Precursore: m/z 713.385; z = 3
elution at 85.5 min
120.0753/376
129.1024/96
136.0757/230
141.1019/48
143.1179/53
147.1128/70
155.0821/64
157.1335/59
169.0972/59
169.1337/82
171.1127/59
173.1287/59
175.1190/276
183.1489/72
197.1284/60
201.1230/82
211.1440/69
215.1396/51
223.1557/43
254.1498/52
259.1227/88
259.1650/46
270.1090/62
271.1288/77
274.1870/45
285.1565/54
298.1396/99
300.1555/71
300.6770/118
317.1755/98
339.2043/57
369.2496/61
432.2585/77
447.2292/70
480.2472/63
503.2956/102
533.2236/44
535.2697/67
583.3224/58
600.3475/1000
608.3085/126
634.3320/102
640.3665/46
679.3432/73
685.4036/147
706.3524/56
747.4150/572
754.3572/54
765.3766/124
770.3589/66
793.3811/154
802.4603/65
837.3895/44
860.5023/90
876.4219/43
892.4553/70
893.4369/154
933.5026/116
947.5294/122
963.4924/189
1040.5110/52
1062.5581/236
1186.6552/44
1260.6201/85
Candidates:
- PGDPLQANVAIDSLFPAASVR | very high, 99%
Explained intensity: 60%
Source protein: IPTL-CTERM protein sorting domain-containing protein (MELA_00855, A0A564ZIL9)
Protein positions: 87-107
Species: Candidatus Methylomirabilis
Residues the ladder does not order: P1-G2, P4-L5, A18-S19
Peak identities: internal PA-CO (141.1019), internal VA-CO (143.1179), b2 (155.0821), internal PA (169.0972), internal VA (171.1127), internal SL-CO (173.1287), y1 (175.1190), internal PL-CO (183.1489), internal SL (201.1230), internal PL (211.1440), b3 (270.1090), y2 (274.1870), internal ANV (285.1565), internal AID (300.1555), y6^2 (300.6770), internal PLQ (339.2043), y4 (432.2585), b5 (480.2472), y5 (503.2956), y6-NH3 (583.3224), y6 (600.3475), b6 (608.3085), b7 (679.3432), y7 (747.4150), b8 (793.3811), y8 (860.5023), b9 (892.4553), y9 (947.5294), b10 (963.4924), y10 (1062.5581), b13-H2O (1260.6201)

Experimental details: Species sampled: Candidatus Methylomirabilis lanthanidiphila. SDS-boiled, ultracentrifuged S-layer enrichment; urea denaturation, DTT/iodoacetamide, trypsin or chymotrypsin digestion, Oasis HLB desalting; nanoLC C18 gradient, Q Exactive Plus, Top10 DDA. Sample details: material: enriched S-layer patches from bioreactor enrichment culture; medium: nitrite mineral medium with methane; extract: S-layer enrichment (SDS boiling, ultracentrifugation). The proteins underwent trypsin digestion.